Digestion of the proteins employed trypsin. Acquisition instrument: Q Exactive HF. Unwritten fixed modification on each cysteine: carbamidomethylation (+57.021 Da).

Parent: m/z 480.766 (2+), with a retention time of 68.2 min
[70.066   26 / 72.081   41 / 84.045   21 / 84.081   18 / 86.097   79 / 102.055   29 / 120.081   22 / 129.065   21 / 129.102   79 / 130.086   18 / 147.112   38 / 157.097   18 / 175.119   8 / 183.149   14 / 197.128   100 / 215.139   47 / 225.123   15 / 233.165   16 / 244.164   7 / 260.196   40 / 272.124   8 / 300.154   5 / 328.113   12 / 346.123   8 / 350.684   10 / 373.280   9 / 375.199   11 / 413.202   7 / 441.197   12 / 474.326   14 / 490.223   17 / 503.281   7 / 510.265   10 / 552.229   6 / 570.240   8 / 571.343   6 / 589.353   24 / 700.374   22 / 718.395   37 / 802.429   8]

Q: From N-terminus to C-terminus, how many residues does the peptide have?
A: Its length is 8 residues.

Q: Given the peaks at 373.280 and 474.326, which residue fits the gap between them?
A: Peak-to-peak difference 101.046; matches threonine (T), residue mass 101.048.

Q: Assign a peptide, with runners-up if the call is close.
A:
* EIEDTILK: 0.99

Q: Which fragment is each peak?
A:
ion	m/z
y1-H2O	129.102
Imm-L/I	86.097
a2	215.139
y2	260.196
y1	147.112
y6	718.395
a1	102.055
y5	589.353
Imm-E-H2O	84.045
y1-NH3	130.086
Imm-K-NH3	84.081
b2-H2O	225.123
y4	474.326
internal-EDT-H2O	328.113
y3	373.280
internal-EDT	346.123
b5-H2O	570.240
y5-H2O	571.343

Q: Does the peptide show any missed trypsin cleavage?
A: No missed sites.